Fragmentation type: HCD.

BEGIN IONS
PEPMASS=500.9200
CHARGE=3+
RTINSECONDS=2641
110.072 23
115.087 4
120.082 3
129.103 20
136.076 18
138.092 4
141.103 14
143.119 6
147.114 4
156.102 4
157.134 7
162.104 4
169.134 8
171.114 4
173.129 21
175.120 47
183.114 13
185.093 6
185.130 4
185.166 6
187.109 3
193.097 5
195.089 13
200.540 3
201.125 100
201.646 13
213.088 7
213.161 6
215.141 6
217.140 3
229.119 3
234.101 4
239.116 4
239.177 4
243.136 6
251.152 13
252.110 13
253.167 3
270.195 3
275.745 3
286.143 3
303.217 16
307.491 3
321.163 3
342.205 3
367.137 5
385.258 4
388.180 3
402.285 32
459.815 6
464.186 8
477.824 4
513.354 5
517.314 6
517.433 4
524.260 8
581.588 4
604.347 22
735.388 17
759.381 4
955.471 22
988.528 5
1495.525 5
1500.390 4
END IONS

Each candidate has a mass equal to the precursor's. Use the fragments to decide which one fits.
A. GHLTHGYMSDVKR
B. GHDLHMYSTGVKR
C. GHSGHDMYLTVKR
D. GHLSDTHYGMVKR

It is A, GHLTHGYMSDVKR. How many b and y ions does each candidate match? 9 for A, 5 for B, 5 for C and 5 for D.

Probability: 99%
Matched peaks: [(175.120, "y1"), (303.217, "y2"), (402.285, "y3"), (201.646, "y3^2"), (517.314, "y4"), (604.347, "y5"), (735.388, "y6"), (955.471, "y8"), (195.089, "b2"), (385.258, "y3-NH3"), (110.072, "imm(H)"), (136.076, "imm(Y)")]